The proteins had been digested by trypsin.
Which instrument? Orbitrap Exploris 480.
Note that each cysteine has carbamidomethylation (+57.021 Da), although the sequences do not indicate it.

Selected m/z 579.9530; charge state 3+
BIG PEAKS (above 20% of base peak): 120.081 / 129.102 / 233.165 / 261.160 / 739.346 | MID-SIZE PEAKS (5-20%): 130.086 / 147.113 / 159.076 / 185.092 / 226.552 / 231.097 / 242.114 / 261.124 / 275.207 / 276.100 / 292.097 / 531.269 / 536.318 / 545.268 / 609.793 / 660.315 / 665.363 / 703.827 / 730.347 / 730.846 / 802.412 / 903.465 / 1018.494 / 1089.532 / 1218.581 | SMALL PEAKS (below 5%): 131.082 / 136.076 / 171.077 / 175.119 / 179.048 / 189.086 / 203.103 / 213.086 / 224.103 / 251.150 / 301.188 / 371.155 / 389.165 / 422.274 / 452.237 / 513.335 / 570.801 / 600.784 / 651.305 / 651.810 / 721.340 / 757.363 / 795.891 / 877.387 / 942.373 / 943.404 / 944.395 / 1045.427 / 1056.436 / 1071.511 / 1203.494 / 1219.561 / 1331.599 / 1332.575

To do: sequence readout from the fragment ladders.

The precursor is at m/z 579.9530, its charge is 3+, and its neutral mass is 1736.837 Da.

y ions read from the C-terminal end; the starting point is water plus a proton (19.018):
y1 147.113: +128.095 = K
y2 275.207: +128.094 = K
y3 422.274: +147.067 = F
y4 536.318: +114.044 = N
y5 665.363: +129.045 = E
y6 802.412: +137.049 = H
y7 903.465: +101.053 = T
y8 1018.494: +115.029 = D
y9 1089.532: +71.038 = A
y10 1218.581: +129.049 = E
What is left from the last y ion to MH+: 519.26 = a stretch of undetermined residues

What the steps support is (519.26 Da)EADTHENFKK; they leave the rest open.

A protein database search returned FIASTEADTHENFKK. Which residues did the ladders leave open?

The gap of 519.26 is FIAST, calculated 519.269.
Peptide mass: 1736.837 Da (calculated).

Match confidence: very strong
What each peak is:
233.17 → a2
120.08 → immonium F
129.10 → y1-18
739.35 → y13^2
261.16 → b2
1089.53 → y9
147.11 → y1
1018.49 → y8
703.83 → y12^2
903.47 → y7
660.32 → y11^2
130.09 → y1-17
275.21 → y2
1218.58 → y10
802.41 → y6
545.27 → y9^2
730.85 → y13-18^2 M+1
159.08 → int. AS
665.36 → y5
231.10 → int. TE
536.32 → y4
730.35 → y13-18^2
609.79 → y10^2
452.24 → y7^2
131.08 → int. AS-28
203.10 → int. TE-28
600.78 → y10-18^2
651.31 → y11-18^2
213.09 → int. TE-18
389.17 → int. ASTE
189.09 → int. ST
795.89 → y14^2
422.27 → y3
171.08 → int. ST-18
1071.51 → y9-18